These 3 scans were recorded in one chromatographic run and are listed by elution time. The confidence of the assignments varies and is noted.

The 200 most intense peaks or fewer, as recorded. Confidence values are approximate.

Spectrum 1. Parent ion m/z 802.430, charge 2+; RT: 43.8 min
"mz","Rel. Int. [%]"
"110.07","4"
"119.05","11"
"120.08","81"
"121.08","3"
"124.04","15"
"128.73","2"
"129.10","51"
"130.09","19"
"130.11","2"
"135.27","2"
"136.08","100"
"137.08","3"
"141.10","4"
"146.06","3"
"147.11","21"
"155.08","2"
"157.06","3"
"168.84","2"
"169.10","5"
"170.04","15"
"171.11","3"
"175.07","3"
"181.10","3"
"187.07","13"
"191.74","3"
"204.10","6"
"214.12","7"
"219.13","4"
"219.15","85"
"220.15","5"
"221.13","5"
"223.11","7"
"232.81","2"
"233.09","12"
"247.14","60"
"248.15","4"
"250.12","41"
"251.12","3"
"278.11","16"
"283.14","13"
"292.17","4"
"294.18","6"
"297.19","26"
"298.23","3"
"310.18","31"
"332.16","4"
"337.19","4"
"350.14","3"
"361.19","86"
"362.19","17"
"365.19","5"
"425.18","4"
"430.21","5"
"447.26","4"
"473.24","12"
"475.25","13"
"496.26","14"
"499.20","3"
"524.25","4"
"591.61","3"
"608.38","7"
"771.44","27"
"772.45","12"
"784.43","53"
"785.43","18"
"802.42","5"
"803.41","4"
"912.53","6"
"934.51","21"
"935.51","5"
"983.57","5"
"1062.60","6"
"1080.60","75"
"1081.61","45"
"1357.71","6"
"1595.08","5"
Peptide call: FVNYPAKPTLYYK
Estimated confidence: 99%
Other contenders: none in contention
Peak assignments: 120.08 imm F; 121.08 imm F isotope; 129.10 y1-H2O+; 130.09 y1-NH3+; 130.11 y1-H2O+ isotope; 136.08 imm Y; 137.08 imm Y isotope; 141.10 int PA-CO; 147.11 y1+; 169.10 int PA; 214.12 int VN; 219.15 a2+; 220.15 a2+ isotope; 247.14 b2+; 248.15 b2+ isotope; 250.12 int NY-CO; 251.12 int NY-CO isotope; 278.11 int NY; 292.17 y2-H2O+; 297.19 int PAK; 310.18 y2+; 332.16 int YPA; 361.19 b3+; 362.19 b3+ isotope; 473.24 y3+; 475.25 int PTLY; 496.26 a4+; 524.25 b4+; 608.38 int PAKPTL; 784.43 y6+; 785.43 y6+ isotope; 912.53 y7+; 983.57 y8+; 1062.60 y9-H2O+; 1080.60 y9+; 1081.61 y9+ isotope; 1357.71 y11+

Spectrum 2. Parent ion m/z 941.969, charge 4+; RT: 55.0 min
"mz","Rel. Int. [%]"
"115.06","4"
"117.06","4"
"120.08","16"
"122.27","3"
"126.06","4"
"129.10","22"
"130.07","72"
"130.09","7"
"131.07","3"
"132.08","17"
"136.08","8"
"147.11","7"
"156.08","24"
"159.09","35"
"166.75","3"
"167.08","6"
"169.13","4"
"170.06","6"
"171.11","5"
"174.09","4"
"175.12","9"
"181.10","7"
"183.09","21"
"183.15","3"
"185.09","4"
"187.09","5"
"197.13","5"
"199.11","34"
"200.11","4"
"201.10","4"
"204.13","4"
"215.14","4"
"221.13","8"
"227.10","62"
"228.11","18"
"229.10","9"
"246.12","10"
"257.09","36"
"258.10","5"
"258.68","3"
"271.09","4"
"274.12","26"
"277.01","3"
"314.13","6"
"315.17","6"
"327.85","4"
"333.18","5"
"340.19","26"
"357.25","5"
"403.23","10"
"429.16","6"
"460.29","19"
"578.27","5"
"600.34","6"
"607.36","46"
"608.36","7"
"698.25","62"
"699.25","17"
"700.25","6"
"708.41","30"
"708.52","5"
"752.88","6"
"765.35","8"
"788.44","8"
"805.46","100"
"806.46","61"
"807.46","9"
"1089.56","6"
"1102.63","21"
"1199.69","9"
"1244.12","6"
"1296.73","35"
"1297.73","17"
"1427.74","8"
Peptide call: [+42.0106]-AKC[+57.0215]TEEGKWSPELPVC[+57.0215]APIIC[+57.0215]PPPSIPTFATLR
Estimated confidence: 90%
Other contenders: none in contention
Peak assignments: 120.08 imm F; 159.09 imm W; 175.12 y1+; 314.13 int SPE; 315.17 int EGK; 340.19 int PEL; 403.23 y7++; 460.29 y4+; 600.34 y11++; 607.36 y5+; 608.36 y5+ isotope; 708.41 y6+; 788.44 y7-NH3+; 805.46 y7+; 806.46 y7+ isotope; 807.46 y7+ 2nd isotope; 1102.63 y10+; 1199.69 y11+; 1296.73 y12+; 1297.73 y12+ isotope

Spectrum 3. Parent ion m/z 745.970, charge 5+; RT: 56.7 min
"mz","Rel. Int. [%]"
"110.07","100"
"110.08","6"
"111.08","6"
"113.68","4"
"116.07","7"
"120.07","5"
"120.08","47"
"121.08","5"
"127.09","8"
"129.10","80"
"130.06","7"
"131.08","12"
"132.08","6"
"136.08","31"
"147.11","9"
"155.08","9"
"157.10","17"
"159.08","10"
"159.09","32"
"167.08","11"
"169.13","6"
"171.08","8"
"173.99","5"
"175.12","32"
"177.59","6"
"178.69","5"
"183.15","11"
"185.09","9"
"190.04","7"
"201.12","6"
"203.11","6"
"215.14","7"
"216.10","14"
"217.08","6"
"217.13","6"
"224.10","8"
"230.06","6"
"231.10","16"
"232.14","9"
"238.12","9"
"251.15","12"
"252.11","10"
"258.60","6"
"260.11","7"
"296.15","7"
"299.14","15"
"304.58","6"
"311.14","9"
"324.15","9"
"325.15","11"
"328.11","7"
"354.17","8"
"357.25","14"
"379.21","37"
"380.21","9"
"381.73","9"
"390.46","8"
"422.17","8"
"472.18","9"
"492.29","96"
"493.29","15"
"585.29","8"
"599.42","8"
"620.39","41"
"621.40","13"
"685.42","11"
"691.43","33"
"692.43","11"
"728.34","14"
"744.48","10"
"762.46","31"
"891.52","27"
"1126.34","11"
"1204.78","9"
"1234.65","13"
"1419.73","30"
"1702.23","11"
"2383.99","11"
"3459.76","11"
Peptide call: [+43.0058]-GPSNTEVIHNYGHGGYGLTIHWGC[+57.0215]ALEAAKLFGR
Estimated confidence: 60%
Other contenders: none in contention
Peak assignments: 110.07 imm H; 111.08 imm H isotope; 120.08 imm F; 121.08 imm F isotope; 136.08 imm Y; 157.10 int PS-CO; 159.09 imm W; 167.08 int PS-H2O; 175.12 y1+; 185.09 int PS; 215.14 int LT; 216.10 int NT; 231.10 int TE; 232.14 y2+; 251.15 int IH; 252.11 int HN; 296.15 int HW-CO; 299.14 int PSN; 324.15 int HW; 379.21 y3+; 380.21 y3+ isotope; 381.73 y7++; 492.29 y4+; 493.29 y4+ isotope; 620.39 y5+; 691.43 y6+; 692.43 y6+ isotope; 762.46 y7+; 891.52 y8+

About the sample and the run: Sample origin: Homo sapiens. Fragmented by HCD.